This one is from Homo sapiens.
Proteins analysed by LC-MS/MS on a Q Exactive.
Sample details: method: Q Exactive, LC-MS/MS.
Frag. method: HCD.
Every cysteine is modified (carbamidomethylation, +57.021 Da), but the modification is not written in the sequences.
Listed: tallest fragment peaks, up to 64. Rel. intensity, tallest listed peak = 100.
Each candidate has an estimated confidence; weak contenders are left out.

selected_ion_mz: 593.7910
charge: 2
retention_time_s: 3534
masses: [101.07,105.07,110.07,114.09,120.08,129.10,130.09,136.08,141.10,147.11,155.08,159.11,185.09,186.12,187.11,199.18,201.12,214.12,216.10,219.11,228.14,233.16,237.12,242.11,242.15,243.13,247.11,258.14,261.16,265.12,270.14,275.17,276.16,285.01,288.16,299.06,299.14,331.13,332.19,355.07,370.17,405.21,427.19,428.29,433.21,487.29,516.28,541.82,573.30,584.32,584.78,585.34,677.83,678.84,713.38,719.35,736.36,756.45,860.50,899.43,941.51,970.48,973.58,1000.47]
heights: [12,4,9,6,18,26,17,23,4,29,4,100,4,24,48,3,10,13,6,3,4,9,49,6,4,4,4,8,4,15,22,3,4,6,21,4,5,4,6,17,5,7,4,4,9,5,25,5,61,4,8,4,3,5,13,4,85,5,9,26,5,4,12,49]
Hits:
1) SVTYYGPSGQK, probability 0.99
Modified residues: none
Precursor error: +0.7 ppm
From protein: CD166 antigen (ALCAM, Q13740)
Location: 221-231
Taxon: Homo sapiens
Neutral mass: 1185.567 Da
Residues the ladder does not order: S1-V2, P7-S8
Interpreted peaks:
| m/z | ion |
|---|---|
| 101.07 | imm. Q |
| 129.10 | y1-H2O |
| 130.09 | y1-NH3 |
| 136.08 | imm. Y |
| 147.11 | y1 |
| 155.08 | internal GP |
| 159.11 | a2 |
| 185.09 | internal PS |
| 187.11 | b2 |
| 201.12 | internal VT |
| 237.12 | internal TY-CO |
| 242.11 | internal GPS |
| 247.11 | internal TY-H2O |
| 258.14 | y2-NH3 |
| 265.12 | internal TY |
| 270.14 | b3-H2O |
| 275.17 | y2 |
| 288.16 | b3 |
| 332.19 | y3 |
| 370.17 | internal PSGQ |
| 433.21 | b4-H2O |
| 516.28 | y5 |
| 573.30 | y6 |
| 736.36 | y7 |
| 899.43 | y8 |
| 1000.47 | y9 |